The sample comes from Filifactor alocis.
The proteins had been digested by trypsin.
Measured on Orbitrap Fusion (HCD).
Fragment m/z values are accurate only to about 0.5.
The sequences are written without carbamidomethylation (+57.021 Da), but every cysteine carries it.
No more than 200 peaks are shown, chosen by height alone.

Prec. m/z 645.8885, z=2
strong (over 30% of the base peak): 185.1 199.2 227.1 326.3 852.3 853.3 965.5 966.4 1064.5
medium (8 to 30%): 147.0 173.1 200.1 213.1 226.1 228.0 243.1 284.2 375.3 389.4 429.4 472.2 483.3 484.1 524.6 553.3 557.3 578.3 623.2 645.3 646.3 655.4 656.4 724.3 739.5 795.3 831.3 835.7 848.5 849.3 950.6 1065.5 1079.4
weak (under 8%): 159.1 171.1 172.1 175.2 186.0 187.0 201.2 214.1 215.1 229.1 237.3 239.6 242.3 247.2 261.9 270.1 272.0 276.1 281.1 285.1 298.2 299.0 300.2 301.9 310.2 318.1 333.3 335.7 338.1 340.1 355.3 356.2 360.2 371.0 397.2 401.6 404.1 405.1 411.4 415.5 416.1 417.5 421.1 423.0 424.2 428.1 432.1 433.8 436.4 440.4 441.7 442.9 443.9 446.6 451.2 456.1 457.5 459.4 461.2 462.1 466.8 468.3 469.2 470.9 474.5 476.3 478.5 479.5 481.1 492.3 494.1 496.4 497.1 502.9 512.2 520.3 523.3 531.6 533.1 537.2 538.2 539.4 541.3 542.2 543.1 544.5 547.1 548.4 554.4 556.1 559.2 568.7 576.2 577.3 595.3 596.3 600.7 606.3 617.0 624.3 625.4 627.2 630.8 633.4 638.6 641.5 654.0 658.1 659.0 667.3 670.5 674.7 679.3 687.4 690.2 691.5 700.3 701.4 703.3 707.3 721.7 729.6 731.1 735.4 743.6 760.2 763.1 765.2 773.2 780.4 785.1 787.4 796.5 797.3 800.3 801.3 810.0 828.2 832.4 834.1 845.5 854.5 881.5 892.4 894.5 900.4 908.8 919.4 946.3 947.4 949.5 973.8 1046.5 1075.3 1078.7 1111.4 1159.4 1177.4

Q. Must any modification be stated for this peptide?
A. No reportable modification.

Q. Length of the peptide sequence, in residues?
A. Length: 12 residues.

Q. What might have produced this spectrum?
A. LLVLGATFSLEK (0.99)

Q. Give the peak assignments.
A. 147.0 (y1), 199.2 (a2), 227.1 (b2), 276.1 (y2), 298.2 (a3), 326.3 (b3), 468.3 (a5), 483.3 (y9^2+), 623.2 (y5), 624.3 (y5 iso1), 724.3 (y6), 795.3 (y7), 796.5 (y7 iso1), 852.3 (y8), 853.3 (y8 iso1), 965.5 (y9), 966.4 (y9 iso1), 1046.5 (y10-H2O), 1064.5 (y10), 1065.5 (y10 iso1)

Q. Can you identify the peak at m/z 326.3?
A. The ion at m/z 326.3 is b3, corresponding to the first 3 residues (LLV), charge 1+.